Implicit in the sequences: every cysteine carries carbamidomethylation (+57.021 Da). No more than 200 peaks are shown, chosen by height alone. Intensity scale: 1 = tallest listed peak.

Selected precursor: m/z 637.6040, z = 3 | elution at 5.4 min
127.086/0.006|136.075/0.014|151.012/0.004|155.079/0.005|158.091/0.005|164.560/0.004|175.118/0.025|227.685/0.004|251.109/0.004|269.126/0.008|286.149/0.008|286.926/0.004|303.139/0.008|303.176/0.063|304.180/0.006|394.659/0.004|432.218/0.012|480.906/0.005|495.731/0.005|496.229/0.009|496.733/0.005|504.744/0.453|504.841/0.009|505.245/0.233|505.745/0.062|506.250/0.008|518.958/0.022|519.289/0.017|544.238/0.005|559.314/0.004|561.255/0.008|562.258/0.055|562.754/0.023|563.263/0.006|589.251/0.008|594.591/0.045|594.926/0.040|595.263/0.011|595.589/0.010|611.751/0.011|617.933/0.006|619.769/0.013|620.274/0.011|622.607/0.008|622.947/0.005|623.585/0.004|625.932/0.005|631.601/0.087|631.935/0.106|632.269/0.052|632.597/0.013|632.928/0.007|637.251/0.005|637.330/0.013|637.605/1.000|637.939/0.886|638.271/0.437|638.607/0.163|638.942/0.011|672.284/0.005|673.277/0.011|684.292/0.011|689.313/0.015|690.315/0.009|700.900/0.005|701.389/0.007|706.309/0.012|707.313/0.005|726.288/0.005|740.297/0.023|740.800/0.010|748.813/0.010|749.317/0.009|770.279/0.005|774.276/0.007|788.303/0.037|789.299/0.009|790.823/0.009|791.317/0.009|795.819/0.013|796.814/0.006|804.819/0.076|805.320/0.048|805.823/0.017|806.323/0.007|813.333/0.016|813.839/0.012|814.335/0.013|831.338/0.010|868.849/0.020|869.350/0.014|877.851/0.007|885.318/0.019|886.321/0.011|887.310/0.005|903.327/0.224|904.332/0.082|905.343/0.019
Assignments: imm(Y) = 136.075; y1-NH3 = 158.091; y1 = 175.118; b2-NH3 = 269.126; b2 = 286.149; y2 = 303.176; y2 13C = 304.180; y3 = 432.218; y7-NH3^2 = 496.229; y7-NH3^2 13C = 496.733; y7^2 = 504.744; y7^2 13C = 505.245; y7^2 13C2 = 505.745; y7^2 13C3 = 506.250; b4 = 544.238; y4 = 561.255; y8^2 = 562.258; y8^2 13C = 562.754; y13^3 = 594.591; y13^3 13C = 594.926; y13^3 13C2 = 595.263; b9^2 = 611.751; y9^2 = 619.769; y9^2 13C = 620.274; p-H2O^3 = 631.601; p-H2O^3 13C = 631.935; p-H2O^3 13C2 = 632.269; p^3 = 637.605; p^3 13C = 637.939; p^3 13C2 = 638.271; p^3 13C3 = 638.607; b5 = 673.277; y10^2 = 684.292; y5 = 689.313; y5 13C = 690.315; b11^2 = 740.297; b11^2 13C = 740.800; y11^2 = 748.813; y11^2 13C = 749.317; b6 = 788.303; b6 13C = 789.299; b12-H2O^2 = 795.819; b12^2 = 804.819; b12^2 13C = 805.320; b12^2 13C2 = 805.823; b12^2 13C3 = 806.323; y12^2 = 813.333; y12^2 13C = 813.839; y12^2 13C2 = 814.335; b13^2 = 868.849; b13^2 13C = 869.350; b7-H2O = 885.318; b7-H2O 13C = 886.321; b7 = 903.327; b7 13C = 904.332; b7 13C2 = 905.343
Putative peptide: EREEEDDYRQEEQR (prob. 0.99)
Modified residues: none
Calculated mass: 1909.8038 Da
Precursor error: -7.1 ppm
Matched intensity: 94%
Cleavages seen: 12 of 13
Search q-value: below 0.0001
Protein match: Cell surface A33 antigen (GPA33, Q99795)
Position in protein: 294-307
Organism: Homo sapiens
Neutral mass: 1909.790 Da
Residues the ladder does not order: Y8-R9

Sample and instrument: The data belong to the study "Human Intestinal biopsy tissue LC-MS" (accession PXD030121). The sample material stems from Homo sapiens. The sample: material: colon biopsy tissue; clinical group: severe ulcerative colitis; treatment: none (no infliximab history). The digestion used trypsin. Which instrument and fragmentation? Orbitrap Exploris 480 and HCD.